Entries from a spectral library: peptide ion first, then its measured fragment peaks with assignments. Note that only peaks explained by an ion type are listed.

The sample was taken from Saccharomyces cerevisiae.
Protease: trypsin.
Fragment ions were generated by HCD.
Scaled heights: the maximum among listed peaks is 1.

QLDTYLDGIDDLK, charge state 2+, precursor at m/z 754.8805
'101.07': 0.344 a1
'129.10': 0.723 y1-18
'130.09': 0.271 y1-17
'136.08': 0.913 imm. Y
'147.11': 0.727 y1
'214.16': 1.000 a2
'225.12': 0.301 b2-17
'260.20': 0.571 y2
'375.22': 0.326 y3
'440.22': 0.206 b4-18
'441.20': 0.632 b4-17
'490.26': 0.523 y4
'660.36': 0.658 y6
'745.87': 0.351 parent-18^2+
'775.39': 0.875 y7
'888.46': 0.581 y8
'1051.54': 0.468 y9
'1232.56': 0.273 b11-17
'1267.62': 0.576 y11
Confidence: 0.99

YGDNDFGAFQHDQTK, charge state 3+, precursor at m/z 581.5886
'101.07': 0.038 imm. Q
'110.07': 0.098 imm. H
'120.08': 0.255 imm. F
'129.10': 0.155 y1-18
'130.09': 0.063 y1-17
'136.08': 1.000 imm. Y
'147.11': 0.098 y1
'193.10': 0.073 a2
'221.09': 0.053 b2
'230.08': 0.056 DN internal
'248.16': 0.030 y2
'253.09': 0.024 HD internal
'276.14': 0.027 FQ internal
'336.12': 0.023 b3
'345.11': 0.032 DND internal
'358.21': 0.025 y3-18
'381.15': 0.036 QHD internal
'487.75': 0.023 y8^2+
'491.25': 0.056 y4
'516.26': 0.060 y9^2+
'589.79': 0.052 y10^2+
'610.30': 0.023 y5-18
'628.31': 0.137 y5
'647.30': 0.025 y11^2+
'704.33': 0.025 y12^2+
'739.35': 0.051 y6-17
'756.38': 0.067 y6
'790.35': 0.033 y14^2+
'886.41': 0.024 y7-17
'903.43': 0.097 y7
'974.48': 0.032 y8
'1014.47': 0.024 y9-17
'1031.50': 0.113 y9
'1178.57': 0.041 y10
Confidence: 0.99